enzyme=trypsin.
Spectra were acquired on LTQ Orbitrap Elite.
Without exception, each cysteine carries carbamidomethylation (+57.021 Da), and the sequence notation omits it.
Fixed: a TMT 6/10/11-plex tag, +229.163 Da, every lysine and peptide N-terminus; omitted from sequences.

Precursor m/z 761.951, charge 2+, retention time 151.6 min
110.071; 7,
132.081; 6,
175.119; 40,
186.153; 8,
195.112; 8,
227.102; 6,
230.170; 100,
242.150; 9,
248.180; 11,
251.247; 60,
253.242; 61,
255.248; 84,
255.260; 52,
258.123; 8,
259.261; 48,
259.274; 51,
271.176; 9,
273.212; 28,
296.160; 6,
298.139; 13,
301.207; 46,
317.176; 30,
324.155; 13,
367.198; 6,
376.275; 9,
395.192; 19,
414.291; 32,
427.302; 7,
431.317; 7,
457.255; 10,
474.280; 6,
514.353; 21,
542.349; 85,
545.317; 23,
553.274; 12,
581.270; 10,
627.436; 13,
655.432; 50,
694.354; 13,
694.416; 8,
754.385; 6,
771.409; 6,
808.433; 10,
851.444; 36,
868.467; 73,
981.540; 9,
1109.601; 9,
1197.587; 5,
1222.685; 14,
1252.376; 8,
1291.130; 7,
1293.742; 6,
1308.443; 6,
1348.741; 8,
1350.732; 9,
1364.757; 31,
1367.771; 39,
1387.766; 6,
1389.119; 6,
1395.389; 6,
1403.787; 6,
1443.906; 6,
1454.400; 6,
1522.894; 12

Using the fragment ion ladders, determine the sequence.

The precursor ion (m/z 761.951, charge 2+) has a neutral mass of 1521.887 Da.

y series from the C-terminal end, starting value H2O + H+ (19.018):
y1 175.119: +156.101 = R
y3 474.280: +299.161 = a gap, perhaps L/I + W
y4 545.317: +71.037 = A
y6 771.409: +226.092 = a gap, perhaps E + P
y7 868.467: +97.058 = P
y8 981.540: +113.073 = L/I
y9 1109.601: +128.061 = Q
y10 1222.685: +113.084 = L/I
From the last y ion up to MH+: 300.21 = A with the terminal +229.16

b ladder, read from the N-terminal end, beginning with a proton (1.007):
b1 301.207: +300.200 = A with the terminal +229.16
b2 414.291: +113.084 = L/I
b3 542.349: +128.058 = Q
b4 655.432: +113.083 = L/I

Partial sequence: ALQLP[gap 226.092]A[gap 299.161]R. Mass does not tell L from I, so L stands for either.

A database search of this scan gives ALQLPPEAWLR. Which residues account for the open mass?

PE weighs 226.095, for the gap of 226.092.
WL weighs 299.163, for the gap of 299.161.
The whole peptide comes to 1521.887 Da, against 1521.887 measured.

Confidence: 99%
Peak assignments: y1 at 175.12 | intact tag at 230.17 | y2-NH3 at 271.18 | a1 at 273.21 | internal PEA at 298.14 | b1 at 301.21 | internal PPE at 324.16 | internal PPEA at 395.19 | b2 at 414.29 | y3-NH3 at 457.26 | y3 at 474.28 | a3 at 514.35 | b3 at 542.35 | y4 at 545.32 | internal PPEAW at 581.27 | a4 at 627.44 | b4 at 655.43 | internal PPEAWL at 694.35 | y6-NH3 at 754.39 | y6 at 771.41 | y7-NH3 at 851.44 | y7 at 868.47 | y8 at 981.54 | y9 at 1109.60 | y10 at 1222.69 | p at 1522.89